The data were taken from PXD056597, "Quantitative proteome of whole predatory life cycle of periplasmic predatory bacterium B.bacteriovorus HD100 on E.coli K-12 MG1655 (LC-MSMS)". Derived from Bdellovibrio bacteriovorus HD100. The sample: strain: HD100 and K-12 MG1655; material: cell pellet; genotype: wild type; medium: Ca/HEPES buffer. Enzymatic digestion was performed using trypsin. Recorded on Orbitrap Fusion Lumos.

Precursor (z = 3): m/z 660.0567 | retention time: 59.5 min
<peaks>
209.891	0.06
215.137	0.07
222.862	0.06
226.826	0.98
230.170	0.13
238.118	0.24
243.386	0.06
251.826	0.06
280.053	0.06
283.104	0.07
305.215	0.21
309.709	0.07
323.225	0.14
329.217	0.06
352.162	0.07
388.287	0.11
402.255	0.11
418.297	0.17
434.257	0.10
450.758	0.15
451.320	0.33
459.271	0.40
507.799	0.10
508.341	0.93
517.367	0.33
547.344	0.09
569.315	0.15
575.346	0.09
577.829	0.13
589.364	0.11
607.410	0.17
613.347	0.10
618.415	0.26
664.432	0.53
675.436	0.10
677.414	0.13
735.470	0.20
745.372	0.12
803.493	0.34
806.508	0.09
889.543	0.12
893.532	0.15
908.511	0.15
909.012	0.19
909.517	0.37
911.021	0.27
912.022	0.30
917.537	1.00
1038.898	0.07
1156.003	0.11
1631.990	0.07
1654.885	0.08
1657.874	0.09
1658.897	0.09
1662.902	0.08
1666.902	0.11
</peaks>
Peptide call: (tmtpro)-LVTGQNPASAAGVGK(tmtpro) [99%]
PTMs: a TMTpro tag on the N-terminus and a TMTpro tag on K15
Formula: C74[13C]14H150N20[15N]4O26
Monoisotopic mass: 1977.1504 Da
Precursor mass error: -1.1 ppm
Explained intensity: 45%
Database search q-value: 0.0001
From protein: Intracellular protease/amidase, putative (Bd1521, Q6MMV2)
Residues: 203-217
Taxon: Bdellovibrio bacteriovorus
Neutral mass: 1977.148 Da
Stretches of unproven order: P7-A8
What each peak is:
305.215,intact tag
418.297,b1
451.320,y1
508.341,y2
517.367,b2
607.410,y3
618.415,b3
664.432,y4
675.436,b4
735.470,y5
803.493,b5
806.508,y6
889.543,a6
893.532,y7
917.537,b6